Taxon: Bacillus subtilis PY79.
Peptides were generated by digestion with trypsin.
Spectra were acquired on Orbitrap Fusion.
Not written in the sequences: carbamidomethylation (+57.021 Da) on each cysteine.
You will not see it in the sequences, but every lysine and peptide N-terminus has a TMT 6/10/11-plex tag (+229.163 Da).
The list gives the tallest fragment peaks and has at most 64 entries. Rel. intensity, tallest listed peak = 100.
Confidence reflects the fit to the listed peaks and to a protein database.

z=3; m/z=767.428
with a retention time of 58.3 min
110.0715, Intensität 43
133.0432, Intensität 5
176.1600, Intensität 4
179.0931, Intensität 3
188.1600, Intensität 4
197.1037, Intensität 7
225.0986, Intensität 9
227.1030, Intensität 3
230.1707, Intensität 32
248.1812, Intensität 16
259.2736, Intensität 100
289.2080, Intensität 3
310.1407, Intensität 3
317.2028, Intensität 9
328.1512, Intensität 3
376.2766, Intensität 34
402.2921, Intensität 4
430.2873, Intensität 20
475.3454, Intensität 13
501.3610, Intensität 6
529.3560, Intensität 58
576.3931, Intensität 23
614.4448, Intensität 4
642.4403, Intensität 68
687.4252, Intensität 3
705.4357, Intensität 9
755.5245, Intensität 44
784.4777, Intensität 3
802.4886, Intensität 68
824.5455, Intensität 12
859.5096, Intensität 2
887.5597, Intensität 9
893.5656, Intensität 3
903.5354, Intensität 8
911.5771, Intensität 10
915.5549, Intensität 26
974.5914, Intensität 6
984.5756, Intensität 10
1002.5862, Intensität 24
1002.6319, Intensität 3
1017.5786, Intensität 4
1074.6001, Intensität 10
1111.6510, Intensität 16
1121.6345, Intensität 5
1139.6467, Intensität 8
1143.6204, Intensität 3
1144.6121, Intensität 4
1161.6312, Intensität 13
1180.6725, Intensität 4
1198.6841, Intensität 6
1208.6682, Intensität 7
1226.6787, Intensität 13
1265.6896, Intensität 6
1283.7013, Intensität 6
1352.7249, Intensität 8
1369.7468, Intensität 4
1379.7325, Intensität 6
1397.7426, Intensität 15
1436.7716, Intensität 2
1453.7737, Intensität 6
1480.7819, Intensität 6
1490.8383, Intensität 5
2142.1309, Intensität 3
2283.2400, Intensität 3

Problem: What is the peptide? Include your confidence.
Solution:
* SLVILCSHSGNTPETVK	99%

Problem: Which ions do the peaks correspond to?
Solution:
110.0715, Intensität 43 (immonium H)
133.0432, Intensität 5 (immonium C(cam))
176.1600, Intensität 4 (?)
179.0931, Intensität 3 (?)
188.1600, Intensität 4 (?)
197.1037, Intensität 7 (SH-CO internal)
225.0986, Intensität 9 (SH internal)
227.1030, Intensität 3 (PE internal)
230.1707, Intensität 32 (whole tag)
248.1812, Intensität 16 (?)
259.2736, Intensität 100 (?)
289.2080, Intensität 3 (a1+)
310.1407, Intensität 3 (TPE-H2O internal)
317.2028, Intensität 9 (b1+)
328.1512, Intensität 3 (TPE internal)
376.2766, Intensität 34 (y1+)
402.2921, Intensität 4 (a2+)
430.2873, Intensität 20 (b2+)
475.3454, Intensität 13 (y2+)
501.3610, Intensität 6 (a3+)
529.3560, Intensität 58 (b3+)
576.3931, Intensität 23 (y3+)
614.4448, Intensität 4 (a4+)
642.4403, Intensität 68 (b4+)
687.4252, Intensität 3 (y4-H2O+)
705.4357, Intensität 9 (y4+)
755.5245, Intensität 44 (b5+)
784.4777, Intensität 3 (y5-H2O+)
802.4886, Intensität 68 (y5+)
824.5455, Intensität 12 (?)
859.5096, Intensität 2 (?)
887.5597, Intensität 9 (a6+)
893.5656, Intensität 3 (?)
903.5354, Intensität 8 (y6+)
911.5771, Intensität 10 (?)
915.5549, Intensität 26 (b6+)
974.5914, Intensität 6 (a7+)
984.5756, Intensität 10 (b7-H2O+)
1002.5862, Intensität 24 (b7+)
1002.6319, Intensität 3 (?)
1017.5786, Intensität 4 (y7+)
1074.6001, Intensität 10 (y8+)
1111.6510, Intensität 16 (a8+)
1121.6345, Intensität 5 (b8-H2O+)
1139.6467, Intensität 8 (b8+)
1143.6204, Intensität 3 (y9-H2O+)
1144.6121, Intensität 4 (y9-NH3+)
1161.6312, Intensität 13 (y9+)
1180.6725, Intensität 4 (?)
1198.6841, Intensität 6 (a9+)
1208.6682, Intensität 7 (b9-H2O+)
1226.6787, Intensität 13 (b9+)
1265.6896, Intensität 6 (b10-H2O+)
1283.7013, Intensität 6 (b10+)
1352.7249, Intensität 8 (?)
1369.7468, Intensität 4 (a11+)
1379.7325, Intensität 6 (b11-H2O+)
1397.7426, Intensität 15 (b11+)
1436.7716, Intensität 2 (?)
1453.7737, Intensität 6 (?)
1480.7819, Intensität 6 (b12-H2O+)
1490.8383, Intensität 5 (?)
2142.1309, Intensität 3 (?)
2283.2400, Intensität 3 (?)

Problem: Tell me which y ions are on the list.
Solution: y1, y2, y3, y4, y5, y6, y7, y8 and y9.

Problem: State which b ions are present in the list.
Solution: b1, b2, b3, b4, b5, b6, b7, b8, b9, b10 and b11.